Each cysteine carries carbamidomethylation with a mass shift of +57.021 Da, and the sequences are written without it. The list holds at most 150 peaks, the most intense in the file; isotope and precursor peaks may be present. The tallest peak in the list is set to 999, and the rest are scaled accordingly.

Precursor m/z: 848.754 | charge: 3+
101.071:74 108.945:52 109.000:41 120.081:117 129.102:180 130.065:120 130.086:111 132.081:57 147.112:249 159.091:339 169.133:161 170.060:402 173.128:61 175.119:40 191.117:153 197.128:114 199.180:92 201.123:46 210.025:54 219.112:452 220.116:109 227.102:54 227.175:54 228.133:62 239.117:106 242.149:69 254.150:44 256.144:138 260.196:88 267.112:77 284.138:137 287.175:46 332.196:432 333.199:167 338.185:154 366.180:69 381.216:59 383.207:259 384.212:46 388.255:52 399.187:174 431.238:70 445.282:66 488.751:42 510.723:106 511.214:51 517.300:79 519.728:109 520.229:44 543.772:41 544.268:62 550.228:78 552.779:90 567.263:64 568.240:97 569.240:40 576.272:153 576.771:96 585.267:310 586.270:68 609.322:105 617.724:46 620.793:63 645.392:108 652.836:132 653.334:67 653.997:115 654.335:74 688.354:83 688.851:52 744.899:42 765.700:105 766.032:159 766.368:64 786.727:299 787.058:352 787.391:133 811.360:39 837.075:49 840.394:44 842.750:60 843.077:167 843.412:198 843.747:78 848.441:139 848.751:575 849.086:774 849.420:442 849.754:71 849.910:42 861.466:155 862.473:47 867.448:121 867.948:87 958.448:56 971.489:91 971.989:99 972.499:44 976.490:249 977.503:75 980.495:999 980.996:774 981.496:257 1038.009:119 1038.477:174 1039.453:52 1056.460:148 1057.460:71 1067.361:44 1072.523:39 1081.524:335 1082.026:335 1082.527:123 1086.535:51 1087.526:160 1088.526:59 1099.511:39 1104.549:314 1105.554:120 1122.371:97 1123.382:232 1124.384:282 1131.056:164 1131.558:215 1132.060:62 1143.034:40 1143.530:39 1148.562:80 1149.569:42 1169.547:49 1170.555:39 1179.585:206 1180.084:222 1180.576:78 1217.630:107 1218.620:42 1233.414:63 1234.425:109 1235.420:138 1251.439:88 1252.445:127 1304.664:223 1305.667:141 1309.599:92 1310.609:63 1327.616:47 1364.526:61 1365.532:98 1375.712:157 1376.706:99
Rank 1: WPVSDPEGSTLASIQDSEKEQIK
Reliability: 0.99
Formula: C110H174N28O41
Theoretical neutral mass: 2543.2391 Da
Bond coverage: 18 of 22
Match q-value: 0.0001
Neutral mass: 2543.240 Da
Stretches of unproven order: P6-E7, G8-T10, S17-E18
Marked peaks: 101.071 [Imm-Q], 129.102 [y(1)-H2O], 130.086 [y(1)-NH3], 147.112 [y(1)], 159.091 [Imm-W], 169.133 [internal PV-CO], 173.128 [internal SI-CO], 197.128 [internal PV], 201.123 [internal SI], 227.102 [internal PE], 242.149 [internal IQ], 256.144 [a(2)], 260.196 [y(2)], 284.138 [b(2)], 383.207 [b(3)], 384.212 [b(3) iso1], 388.255 [y(3)], 399.187 [internal PVSD], 431.238 [y(7)²⁺], 488.751 [y(8)²⁺], 517.300 [y(4)], 543.772 [y(9)-H2O²⁺], 544.268 [y(9)-NH3²⁺], 552.779 [y(9)²⁺], 585.267 [b(5)], 586.270 [b(5) iso1], 609.322 [y(10)²⁺], 645.392 [y(5)], 652.836 [y(11)²⁺], 653.334 [y(11)²⁺ iso1], 688.354 [y(12)²⁺], 688.851 [y(12)²⁺ iso1], 744.899 [y(13)²⁺], 786.727 [y(22)³⁺], 787.058 [y(22)³⁺ iso1], 787.391 [y(22)³⁺ iso2], 811.360 [b(7)], 842.750 [precursor-H2O³⁺], 843.077 [precursor-NH3³⁺], 843.412 [precursor-NH3³⁺ iso1], 843.747 [precursor-NH3³⁺ iso2], 848.751 [precursor³⁺], 849.086 [precursor³⁺ iso1], 849.420 [precursor³⁺ iso2], 849.754 [precursor³⁺ iso3], 861.466 [y(7)], 862.473 [y(7) iso1], 867.448 [y(16)²⁺], 867.948 [y(16)²⁺ iso1], 971.489 [y(18)-H2O²⁺], 971.989 [y(18)-H2O²⁺ iso1], 972.499 [y(18)-H2O²⁺ iso2], 976.490 [y(8)], 980.495 [y(18)²⁺], 980.996 [y(18)²⁺ iso1], 981.496 [y(18)²⁺ iso2], 1038.009 [y(19)²⁺], 1056.460 [b(10)], 1057.460 [b(10) iso1], 1072.523 [y(20)-H2O²⁺], 1081.524 [y(20)²⁺], 1082.026 [y(20)²⁺ iso1], 1082.527 [y(20)²⁺ iso2], 1086.535 [y(9)-H2O], 1087.526 [y(9)-NH3], 1088.526 [y(9)-NH3 iso1], 1104.549 [y(9)], 1105.554 [y(9) iso1], 1131.056 [y(21)²⁺], 1131.558 [y(21)²⁺ iso1], 1132.060 [y(21)²⁺ iso2], 1143.034 [b(21)²⁺], 1143.530 [b(21)²⁺ iso1], 1169.547 [b(11)], 1170.555 [b(11) iso1], 1179.585 [y(22)²⁺], 1180.084 [y(22)²⁺ iso1], 1180.576 [y(22)²⁺ iso2], 1217.630 [y(10)], 1304.664 [y(11)], 1305.667 [y(11) iso1], 1309.599 [b(13)-H2O], 1310.609 [b(13)-H2O iso1], 1327.616 [b(13)], 1375.712 [y(12)], 1376.706 [y(12) iso1]

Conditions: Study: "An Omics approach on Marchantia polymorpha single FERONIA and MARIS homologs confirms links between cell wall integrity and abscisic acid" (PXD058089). The specimen is from Marchantia polymorpha. Experimental condition: run type: fraction series; material: thallus with rhizoids; pooled conditions: Tak-1, Tak-2, Mpfer-1, Mpmri-1; extract: strong cation exchange fractionation; fraction: SCX fraction 7. Proteolytic enzyme: trypsin. The instrument in this experiment was Q Exactive Plus; ions were fragmented by HCD.